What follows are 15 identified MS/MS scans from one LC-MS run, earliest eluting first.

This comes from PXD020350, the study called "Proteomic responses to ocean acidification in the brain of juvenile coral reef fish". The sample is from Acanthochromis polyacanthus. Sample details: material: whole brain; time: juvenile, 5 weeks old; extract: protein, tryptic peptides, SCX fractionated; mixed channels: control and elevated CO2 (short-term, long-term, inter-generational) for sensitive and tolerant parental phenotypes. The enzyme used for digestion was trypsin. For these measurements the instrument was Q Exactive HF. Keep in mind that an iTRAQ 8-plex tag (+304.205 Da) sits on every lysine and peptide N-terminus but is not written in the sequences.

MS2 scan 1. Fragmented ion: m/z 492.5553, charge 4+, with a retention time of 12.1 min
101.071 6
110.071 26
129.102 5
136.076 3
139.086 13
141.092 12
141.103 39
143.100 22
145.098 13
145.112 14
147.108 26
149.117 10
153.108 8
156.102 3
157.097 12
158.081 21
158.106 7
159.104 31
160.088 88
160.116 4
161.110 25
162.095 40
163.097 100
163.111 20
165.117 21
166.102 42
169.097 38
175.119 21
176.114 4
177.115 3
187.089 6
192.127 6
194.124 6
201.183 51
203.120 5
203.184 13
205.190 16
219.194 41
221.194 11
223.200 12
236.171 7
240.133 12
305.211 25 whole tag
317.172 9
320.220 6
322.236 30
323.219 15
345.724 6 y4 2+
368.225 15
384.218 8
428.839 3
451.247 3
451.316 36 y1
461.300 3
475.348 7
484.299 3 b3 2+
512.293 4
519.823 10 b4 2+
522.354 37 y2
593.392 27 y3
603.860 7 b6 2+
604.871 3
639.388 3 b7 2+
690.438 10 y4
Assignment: KTEAPAAPAAK (strong)
Explained intensity: 14%
Species: Acanthochromis polyacanthus

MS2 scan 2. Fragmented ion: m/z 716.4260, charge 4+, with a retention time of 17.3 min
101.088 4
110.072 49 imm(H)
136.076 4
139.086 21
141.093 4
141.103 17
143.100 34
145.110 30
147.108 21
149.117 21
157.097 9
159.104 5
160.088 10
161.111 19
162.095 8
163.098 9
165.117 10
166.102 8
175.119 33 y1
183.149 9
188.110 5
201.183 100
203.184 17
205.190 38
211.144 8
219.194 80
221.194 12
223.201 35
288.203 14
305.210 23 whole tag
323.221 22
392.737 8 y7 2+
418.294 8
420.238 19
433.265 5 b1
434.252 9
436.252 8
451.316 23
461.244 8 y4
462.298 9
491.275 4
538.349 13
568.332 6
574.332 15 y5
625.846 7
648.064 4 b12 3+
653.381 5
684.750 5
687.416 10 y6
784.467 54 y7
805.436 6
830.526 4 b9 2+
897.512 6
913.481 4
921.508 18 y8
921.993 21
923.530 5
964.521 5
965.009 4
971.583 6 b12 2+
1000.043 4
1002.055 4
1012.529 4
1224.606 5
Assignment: QVRPVTEKLPANHPLLTGQR (strong)
Explained intensity: 24%

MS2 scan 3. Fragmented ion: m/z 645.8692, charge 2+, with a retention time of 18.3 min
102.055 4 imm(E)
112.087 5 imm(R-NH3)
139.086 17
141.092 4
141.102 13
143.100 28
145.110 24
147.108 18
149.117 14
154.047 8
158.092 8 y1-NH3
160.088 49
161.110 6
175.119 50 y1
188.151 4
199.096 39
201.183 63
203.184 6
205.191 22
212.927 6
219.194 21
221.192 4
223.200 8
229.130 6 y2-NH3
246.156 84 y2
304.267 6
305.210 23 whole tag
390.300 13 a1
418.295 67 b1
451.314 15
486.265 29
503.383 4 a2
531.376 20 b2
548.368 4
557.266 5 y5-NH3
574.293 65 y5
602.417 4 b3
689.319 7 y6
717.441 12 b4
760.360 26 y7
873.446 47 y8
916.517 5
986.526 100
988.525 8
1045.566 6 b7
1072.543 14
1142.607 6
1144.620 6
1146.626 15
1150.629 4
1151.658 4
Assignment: LLADQAEAR (very strong)
Explained intensity: 45%

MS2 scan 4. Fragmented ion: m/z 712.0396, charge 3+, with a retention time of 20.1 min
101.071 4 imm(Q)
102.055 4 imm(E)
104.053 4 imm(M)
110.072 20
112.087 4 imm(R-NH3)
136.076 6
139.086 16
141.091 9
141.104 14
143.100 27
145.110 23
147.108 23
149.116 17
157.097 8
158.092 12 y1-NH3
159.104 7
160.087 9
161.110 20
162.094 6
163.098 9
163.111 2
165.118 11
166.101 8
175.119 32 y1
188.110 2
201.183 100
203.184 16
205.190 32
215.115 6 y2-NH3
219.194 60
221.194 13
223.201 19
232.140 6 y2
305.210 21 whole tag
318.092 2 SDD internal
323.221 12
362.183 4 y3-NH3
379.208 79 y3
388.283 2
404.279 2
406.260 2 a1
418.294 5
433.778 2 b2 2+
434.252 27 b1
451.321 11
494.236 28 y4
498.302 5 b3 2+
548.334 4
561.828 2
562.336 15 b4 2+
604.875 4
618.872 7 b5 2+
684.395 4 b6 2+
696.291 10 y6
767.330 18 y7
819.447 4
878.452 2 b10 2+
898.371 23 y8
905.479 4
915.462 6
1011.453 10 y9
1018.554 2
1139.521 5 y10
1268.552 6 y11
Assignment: EKEQLMASDDFGR (very strong)
Explained intensity: 39%
Species: Acanthochromis polyacanthus

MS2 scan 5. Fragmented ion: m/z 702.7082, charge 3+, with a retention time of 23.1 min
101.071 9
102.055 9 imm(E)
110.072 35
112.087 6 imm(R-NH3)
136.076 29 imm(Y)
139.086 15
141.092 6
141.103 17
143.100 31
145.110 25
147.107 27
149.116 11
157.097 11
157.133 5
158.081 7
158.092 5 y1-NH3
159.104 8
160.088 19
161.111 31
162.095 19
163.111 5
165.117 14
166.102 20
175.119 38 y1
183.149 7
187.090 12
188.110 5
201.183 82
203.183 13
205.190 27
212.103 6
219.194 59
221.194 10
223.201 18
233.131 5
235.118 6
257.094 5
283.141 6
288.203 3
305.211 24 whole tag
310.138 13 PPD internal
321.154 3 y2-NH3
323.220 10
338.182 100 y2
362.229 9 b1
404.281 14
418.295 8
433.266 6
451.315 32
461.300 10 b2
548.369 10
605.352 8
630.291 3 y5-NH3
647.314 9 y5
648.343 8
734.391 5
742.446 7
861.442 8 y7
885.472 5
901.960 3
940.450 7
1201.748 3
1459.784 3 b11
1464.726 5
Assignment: GVLVGERDDTLPPDYR (strong)
Explained intensity: 27%

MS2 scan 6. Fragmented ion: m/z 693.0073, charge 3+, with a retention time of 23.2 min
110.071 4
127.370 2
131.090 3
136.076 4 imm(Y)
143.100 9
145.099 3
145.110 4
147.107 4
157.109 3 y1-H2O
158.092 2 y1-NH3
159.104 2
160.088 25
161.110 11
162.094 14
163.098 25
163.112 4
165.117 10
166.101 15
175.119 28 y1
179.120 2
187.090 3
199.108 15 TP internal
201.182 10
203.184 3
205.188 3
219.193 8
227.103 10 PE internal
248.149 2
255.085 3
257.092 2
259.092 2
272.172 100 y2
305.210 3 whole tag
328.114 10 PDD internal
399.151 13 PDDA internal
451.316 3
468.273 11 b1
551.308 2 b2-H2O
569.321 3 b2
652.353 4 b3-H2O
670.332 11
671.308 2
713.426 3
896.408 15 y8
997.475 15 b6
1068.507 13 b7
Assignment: YTTPDDAIPEPGEDPR (strong)
Explained intensity: 57%
Species: Acanthochromis polyacanthus

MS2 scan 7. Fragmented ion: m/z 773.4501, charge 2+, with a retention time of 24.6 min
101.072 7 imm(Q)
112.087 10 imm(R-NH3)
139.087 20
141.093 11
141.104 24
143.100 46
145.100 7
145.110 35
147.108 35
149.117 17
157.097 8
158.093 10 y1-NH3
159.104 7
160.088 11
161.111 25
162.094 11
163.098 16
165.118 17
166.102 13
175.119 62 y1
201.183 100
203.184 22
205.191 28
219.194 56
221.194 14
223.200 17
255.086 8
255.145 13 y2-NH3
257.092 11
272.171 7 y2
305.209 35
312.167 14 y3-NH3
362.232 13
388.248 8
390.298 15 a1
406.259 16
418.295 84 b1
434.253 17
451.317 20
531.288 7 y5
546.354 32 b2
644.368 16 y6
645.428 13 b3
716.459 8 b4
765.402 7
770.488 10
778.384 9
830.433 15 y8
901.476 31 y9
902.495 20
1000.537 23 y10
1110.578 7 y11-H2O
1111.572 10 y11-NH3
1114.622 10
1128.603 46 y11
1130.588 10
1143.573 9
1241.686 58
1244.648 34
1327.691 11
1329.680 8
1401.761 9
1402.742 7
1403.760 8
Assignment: LQVAGEITTGPR (very strong)
Explained intensity: 33%

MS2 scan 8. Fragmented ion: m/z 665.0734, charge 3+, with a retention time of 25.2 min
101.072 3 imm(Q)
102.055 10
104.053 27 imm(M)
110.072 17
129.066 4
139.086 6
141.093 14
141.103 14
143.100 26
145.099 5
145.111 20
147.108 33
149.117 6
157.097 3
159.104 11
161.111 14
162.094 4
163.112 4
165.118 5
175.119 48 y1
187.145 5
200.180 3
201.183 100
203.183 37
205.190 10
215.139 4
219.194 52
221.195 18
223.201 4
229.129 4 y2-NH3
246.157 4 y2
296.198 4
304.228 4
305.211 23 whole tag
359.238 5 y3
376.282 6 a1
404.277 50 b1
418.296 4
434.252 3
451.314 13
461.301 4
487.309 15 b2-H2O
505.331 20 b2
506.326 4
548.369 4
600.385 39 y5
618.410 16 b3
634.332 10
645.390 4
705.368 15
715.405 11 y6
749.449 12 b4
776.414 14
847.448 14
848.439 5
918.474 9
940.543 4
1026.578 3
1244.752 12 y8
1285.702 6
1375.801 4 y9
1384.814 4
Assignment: VTIMPKDIQLAR (very strong)
Explained intensity: 35%
Likely interfering peptide: EAEAAAAMEQASEGSLTRPK [z=4] - y1 451.31, y2 548.37, b3 634.33, b4 705.37, b6 847.45, b7 918.47

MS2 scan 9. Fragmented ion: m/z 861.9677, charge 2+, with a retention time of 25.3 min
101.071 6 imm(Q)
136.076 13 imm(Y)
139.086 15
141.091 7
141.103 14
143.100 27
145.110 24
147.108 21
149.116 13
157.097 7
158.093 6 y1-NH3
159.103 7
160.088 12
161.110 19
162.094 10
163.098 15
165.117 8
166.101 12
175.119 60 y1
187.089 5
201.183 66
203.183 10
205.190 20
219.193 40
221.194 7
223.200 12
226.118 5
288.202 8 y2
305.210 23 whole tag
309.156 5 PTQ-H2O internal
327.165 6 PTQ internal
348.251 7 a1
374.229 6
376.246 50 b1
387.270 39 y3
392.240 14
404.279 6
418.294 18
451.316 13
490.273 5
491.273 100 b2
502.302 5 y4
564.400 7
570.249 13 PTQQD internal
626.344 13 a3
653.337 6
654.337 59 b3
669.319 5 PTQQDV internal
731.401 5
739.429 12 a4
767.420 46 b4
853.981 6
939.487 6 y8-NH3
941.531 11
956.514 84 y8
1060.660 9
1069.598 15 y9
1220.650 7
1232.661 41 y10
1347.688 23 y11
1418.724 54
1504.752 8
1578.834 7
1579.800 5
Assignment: ADYIPTQQDVLR (very strong)
Explained intensity: 53%
Species: Acanthochromis polyacanthus

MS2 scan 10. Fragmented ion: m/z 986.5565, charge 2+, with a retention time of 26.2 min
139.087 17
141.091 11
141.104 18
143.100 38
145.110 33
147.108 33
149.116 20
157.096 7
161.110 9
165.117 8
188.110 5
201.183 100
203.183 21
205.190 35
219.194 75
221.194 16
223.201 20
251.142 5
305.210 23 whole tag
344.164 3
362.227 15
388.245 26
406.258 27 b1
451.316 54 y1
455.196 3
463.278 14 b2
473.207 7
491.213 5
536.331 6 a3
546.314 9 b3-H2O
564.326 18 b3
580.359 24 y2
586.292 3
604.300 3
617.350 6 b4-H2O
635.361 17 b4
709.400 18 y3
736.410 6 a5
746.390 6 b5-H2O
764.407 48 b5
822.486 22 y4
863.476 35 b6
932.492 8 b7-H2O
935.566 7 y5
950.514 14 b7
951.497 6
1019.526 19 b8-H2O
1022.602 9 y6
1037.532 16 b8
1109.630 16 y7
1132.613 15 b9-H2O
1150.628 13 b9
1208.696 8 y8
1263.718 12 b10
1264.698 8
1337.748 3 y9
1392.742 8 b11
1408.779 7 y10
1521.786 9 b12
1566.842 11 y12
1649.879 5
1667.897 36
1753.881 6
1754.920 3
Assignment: TGTAEVSSILEEK (very strong)
Explained intensity: 46%

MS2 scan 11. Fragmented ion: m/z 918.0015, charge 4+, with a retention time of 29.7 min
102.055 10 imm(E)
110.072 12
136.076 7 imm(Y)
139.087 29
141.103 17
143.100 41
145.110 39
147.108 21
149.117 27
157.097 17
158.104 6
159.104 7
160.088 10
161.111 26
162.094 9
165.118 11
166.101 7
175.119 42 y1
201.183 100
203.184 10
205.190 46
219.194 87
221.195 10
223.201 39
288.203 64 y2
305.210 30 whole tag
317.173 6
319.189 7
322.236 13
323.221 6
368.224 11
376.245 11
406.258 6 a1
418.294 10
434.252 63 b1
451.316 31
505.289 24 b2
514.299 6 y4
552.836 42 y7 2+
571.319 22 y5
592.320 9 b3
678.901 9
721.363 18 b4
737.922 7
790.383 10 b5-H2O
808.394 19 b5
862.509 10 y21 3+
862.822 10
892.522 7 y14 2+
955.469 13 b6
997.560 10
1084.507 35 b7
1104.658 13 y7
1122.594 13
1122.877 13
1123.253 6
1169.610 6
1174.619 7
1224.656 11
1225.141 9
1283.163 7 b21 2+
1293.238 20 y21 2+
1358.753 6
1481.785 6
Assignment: EASESFEPGSIQYRPIGIALDTKGPEIR (strong)
Explained intensity: 38%

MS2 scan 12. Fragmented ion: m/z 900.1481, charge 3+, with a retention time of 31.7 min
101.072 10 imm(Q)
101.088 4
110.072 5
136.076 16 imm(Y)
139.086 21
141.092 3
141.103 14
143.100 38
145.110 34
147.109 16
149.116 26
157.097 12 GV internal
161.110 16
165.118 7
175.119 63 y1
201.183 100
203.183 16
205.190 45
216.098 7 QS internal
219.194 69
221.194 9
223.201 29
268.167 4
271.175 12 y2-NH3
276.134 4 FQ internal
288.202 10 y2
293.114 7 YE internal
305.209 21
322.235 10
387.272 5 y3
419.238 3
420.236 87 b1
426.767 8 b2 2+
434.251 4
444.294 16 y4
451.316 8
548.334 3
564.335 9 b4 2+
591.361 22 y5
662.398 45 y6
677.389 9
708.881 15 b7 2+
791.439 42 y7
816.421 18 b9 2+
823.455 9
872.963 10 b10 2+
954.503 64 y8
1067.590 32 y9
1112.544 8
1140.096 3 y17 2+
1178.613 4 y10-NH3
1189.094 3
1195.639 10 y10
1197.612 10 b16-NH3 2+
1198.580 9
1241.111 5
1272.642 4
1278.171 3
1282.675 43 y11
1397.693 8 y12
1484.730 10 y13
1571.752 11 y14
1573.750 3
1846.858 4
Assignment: DKFQSSDSQLYEAFGVLR (very strong)
Explained intensity: 52%
Species: Acanthochromis polyacanthus

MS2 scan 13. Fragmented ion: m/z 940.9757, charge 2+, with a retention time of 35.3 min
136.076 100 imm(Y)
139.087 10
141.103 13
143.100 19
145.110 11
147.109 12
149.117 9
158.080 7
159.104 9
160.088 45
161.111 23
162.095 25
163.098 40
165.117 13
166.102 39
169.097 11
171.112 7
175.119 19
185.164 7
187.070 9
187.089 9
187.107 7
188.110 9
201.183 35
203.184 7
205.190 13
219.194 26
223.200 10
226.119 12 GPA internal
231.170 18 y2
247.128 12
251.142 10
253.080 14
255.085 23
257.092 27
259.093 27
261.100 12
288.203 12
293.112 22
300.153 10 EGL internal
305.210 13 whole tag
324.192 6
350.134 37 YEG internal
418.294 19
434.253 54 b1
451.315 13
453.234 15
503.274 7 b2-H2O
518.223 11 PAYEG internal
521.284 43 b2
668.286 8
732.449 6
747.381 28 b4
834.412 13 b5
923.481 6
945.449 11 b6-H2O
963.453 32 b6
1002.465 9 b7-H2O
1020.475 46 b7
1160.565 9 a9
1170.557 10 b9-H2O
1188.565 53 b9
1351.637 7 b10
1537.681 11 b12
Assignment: ESPESEGPAYEGLVL (very strong)
Explained intensity: 44%

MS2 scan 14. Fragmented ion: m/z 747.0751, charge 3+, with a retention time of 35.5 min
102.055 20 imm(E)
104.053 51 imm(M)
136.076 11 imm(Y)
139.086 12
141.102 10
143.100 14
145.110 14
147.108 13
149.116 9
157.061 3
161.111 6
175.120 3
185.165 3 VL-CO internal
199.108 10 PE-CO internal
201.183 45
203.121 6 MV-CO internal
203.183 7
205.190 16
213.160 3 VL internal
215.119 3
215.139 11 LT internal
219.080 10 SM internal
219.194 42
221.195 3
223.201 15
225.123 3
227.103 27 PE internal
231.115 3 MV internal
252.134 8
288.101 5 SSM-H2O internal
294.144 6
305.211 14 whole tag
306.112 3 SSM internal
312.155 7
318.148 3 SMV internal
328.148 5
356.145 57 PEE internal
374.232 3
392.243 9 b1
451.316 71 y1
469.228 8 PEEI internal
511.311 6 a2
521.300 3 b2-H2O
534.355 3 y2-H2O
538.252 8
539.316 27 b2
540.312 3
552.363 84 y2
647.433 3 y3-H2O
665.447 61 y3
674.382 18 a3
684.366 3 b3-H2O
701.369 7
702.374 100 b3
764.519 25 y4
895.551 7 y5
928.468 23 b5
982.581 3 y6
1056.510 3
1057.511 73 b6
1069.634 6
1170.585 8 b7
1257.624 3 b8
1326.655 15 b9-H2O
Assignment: SFYPEEISSMVLTK (very strong)
Explained intensity: 74%
Species: Acanthochromis polyacanthus

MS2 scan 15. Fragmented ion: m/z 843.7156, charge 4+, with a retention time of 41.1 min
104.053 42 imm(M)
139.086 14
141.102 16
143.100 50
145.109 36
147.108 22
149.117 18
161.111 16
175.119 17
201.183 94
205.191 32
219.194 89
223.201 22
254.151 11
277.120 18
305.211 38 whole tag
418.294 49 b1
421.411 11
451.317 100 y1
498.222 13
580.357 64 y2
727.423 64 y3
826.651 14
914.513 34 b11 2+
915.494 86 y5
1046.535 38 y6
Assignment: IYKVPSTETEALASNLMGMFEK (strong)
Explained intensity: 51%